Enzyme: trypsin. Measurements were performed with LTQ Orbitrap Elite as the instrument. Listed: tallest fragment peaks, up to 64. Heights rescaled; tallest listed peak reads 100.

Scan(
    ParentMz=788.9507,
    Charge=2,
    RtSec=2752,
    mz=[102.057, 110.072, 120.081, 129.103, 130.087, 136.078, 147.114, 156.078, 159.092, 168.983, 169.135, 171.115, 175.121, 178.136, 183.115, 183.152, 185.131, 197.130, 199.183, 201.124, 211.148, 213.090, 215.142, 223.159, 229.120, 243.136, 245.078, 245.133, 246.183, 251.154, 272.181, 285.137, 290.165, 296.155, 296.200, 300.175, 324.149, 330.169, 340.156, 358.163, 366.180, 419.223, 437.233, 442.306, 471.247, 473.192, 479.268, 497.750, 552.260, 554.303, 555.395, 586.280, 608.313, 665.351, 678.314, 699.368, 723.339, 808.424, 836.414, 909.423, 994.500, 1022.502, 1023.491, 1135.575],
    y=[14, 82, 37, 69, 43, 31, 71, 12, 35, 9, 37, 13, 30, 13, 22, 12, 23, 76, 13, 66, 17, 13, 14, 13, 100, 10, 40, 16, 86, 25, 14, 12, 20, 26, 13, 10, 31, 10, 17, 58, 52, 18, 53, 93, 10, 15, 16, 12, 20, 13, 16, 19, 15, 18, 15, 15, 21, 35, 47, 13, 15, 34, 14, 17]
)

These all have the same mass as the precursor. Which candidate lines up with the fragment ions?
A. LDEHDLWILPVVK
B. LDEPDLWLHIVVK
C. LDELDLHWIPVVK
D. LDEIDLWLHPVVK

C, peptide LDELDLHWIPVVK. Matching b and y ions: 10 for A, 4 for B, 12 for C and 9 for D.

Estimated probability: 0.99
Annotation:
229.120: b2+
442.306: y4+
246.183: y2+
110.072: Imm-H
197.130: int PV
147.114: y1+
129.103: y1-H2O+
201.124: a2+
358.163: b3+
437.233: int LHW
366.180: int DLH
836.414: b7+
130.087: y1-NH3+
245.078: int DE
169.135: int PV-CO
808.424: a7+
159.092: Imm-W
1022.502: b8+
324.149: int HW
296.155: int HW-CO
251.154: int LH
552.260: int DLHW
586.280: b5+
211.148: int IP
340.156: b3-H2O+
1135.575: b9+
479.268: int LDLH
555.395: y5+
699.368: b6+
994.500: a8+
473.192: int DELD
215.142: int EL-CO
102.057: Imm-E
296.200: int PVV
223.159: int LH-CO
183.152: int IP-CO
471.247: b4+
330.169: a3+
300.175: int WI
243.136: int EL